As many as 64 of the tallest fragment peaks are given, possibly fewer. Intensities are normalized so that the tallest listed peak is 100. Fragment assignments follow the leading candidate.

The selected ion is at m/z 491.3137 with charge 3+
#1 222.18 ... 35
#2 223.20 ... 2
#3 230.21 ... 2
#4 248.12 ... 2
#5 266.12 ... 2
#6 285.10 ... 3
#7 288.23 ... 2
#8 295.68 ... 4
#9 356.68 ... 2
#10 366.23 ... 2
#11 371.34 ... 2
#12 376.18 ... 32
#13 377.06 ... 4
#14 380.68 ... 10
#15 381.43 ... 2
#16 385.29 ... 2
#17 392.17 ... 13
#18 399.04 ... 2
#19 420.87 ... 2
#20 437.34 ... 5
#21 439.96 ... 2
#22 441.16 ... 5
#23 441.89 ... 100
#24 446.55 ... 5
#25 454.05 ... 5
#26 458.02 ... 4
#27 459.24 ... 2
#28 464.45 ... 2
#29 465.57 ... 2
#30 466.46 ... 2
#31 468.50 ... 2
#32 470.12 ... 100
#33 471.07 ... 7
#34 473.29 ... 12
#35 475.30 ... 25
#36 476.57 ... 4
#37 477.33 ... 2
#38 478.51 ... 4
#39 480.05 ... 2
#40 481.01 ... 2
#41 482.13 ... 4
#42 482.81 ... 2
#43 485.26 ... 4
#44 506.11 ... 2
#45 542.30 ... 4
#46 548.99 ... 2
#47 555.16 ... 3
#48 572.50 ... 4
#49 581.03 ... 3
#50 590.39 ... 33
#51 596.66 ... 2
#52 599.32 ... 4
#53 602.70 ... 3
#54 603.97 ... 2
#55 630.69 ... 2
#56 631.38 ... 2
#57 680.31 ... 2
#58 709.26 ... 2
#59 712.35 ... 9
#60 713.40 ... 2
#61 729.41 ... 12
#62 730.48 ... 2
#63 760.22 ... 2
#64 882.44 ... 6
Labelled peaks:
376.18	y1
590.39	y3
380.68	y4²⁺
437.34	y5²⁺
222.18	b3²⁺
542.30	b4
599.32	b5
712.35	b6
356.68	b6²⁺
882.44	b7
441.89	b7²⁺
473.29	y2-H2O
377.06	y1+i
713.40	b6+i
Proposed peptides: {"[TMT6plex]-GGVVGIK[Acetyl]VDK[TMT6plex]": 0.95}
Mods: a TMT 6/10/11-plex tag on the N-terminus, acetylation on K7 and a TMT 6/10/11-plex tag on K10 | Formula: C61[13C]8H120N14[15N]2O18 | Intensity explained: 48% | Cleavages seen: 6 of 9 | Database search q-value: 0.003 | Taxon: Homo sapiens

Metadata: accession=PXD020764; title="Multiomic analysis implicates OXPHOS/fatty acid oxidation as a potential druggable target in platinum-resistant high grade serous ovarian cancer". Sample species: Homo sapiens. Paired high grade serous ovarian cancer cell lines taken from three patients before and after acquiring platinum resistance were treated with carboplatin (8 and 24 hours) or vehicle, in biological triplicate, and profiled by multiomics to find pathways linked to resistance. These runs are the acetylome of the cell lines, multiplexed as six TMT-10plex groups, each with a pooled bridge channel. Cell lysates digested, acetyl-lysine peptides enriched with an antibody, TMT-10plex labelled with a pooled bridge channel, analysed by LC-MS/MS on an Orbitrap Fusion. Sample details: material: cells; health: high grade serous ovarian cancer; extract: acetyl-lysine peptide enrichment (acetylome); multiplexed conditions: cell line pairs (platinum-sensitive and resistant), carboplatin 8 h, 24 h or vehicle, plus bridge channel. Proteolysis was carried out with trypsin. Spectra were recorded on Orbitrap Fusion using CID fragmentation. Fragment tolerance: 0.5 m/z.